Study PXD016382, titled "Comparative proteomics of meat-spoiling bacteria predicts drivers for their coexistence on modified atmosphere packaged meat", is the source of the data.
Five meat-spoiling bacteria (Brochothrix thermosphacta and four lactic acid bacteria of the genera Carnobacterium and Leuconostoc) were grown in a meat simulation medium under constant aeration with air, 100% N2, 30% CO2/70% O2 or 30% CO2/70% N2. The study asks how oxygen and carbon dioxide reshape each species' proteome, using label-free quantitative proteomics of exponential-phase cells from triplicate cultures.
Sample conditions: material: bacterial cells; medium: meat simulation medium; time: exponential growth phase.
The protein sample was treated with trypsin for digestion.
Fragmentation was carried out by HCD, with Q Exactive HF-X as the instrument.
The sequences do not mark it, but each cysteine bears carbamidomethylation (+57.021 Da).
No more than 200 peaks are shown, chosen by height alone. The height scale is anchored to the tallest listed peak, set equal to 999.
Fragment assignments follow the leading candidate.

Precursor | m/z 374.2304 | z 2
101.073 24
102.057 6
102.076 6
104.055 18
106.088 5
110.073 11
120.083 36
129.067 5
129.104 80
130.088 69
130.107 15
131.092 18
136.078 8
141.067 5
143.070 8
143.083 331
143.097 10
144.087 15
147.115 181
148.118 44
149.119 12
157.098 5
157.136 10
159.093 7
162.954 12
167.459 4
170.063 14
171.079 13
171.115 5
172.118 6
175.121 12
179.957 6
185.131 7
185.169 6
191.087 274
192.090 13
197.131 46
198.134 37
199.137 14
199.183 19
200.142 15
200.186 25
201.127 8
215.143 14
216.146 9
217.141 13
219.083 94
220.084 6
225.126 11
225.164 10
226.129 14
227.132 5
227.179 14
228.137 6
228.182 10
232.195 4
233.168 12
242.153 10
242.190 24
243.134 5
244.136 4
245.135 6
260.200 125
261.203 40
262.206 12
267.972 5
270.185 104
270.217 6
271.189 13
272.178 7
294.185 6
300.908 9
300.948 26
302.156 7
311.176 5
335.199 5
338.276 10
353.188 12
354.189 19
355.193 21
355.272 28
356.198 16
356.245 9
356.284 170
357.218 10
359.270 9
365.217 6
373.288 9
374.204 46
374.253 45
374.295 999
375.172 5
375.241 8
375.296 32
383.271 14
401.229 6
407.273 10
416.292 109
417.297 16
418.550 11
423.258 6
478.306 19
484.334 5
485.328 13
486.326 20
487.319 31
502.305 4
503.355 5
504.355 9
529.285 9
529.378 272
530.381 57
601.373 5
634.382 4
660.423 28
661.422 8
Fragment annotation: 147.115 = y1, 260.200 = y2, 359.270 = y3, 416.292 = y4, 529.378 = y5, 660.423 = y6, 219.083 = b2, 129.104 = y1-H2O, 130.088 = y1-NH3, 242.190 = y2-H2O, 191.087 = a2, 157.098 = internal GV, 171.115 = internal LG, 217.141 = internal ML-CO, 245.135 = internal ML, 270.185 = internal LGV, 302.156 = internal MLG, 383.271 = internal LGVI, 401.229 = internal MLGV, 104.055 = Imm-M, 130.107 = y1-H2O iso1, 131.092 = y1-NH3 iso1, 148.118 = y1 iso1, 192.090 = a2 iso1, 220.084 = b2 iso1, 261.203 = y2 iso1, 262.206 = y2 iso2, 271.189 = internal LGV iso1, 417.297 = y4 iso1, 530.381 = y5 iso1, 661.422 = y6 iso1
First choice: SMLGVIK (0.99)
Formula: C33H62N8O9S
Calculated mass: 746.4360 Da
Precursor error: +13.6 ppm
Intensity explained: 40%
Bond coverage: 6 of 6
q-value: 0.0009
Protein: Metal ABC transporter ATP-binding protein (RAK27_11220, A0AAW9K7K1)
Location: 46-52
Species: Carnobacterium maltaromaticum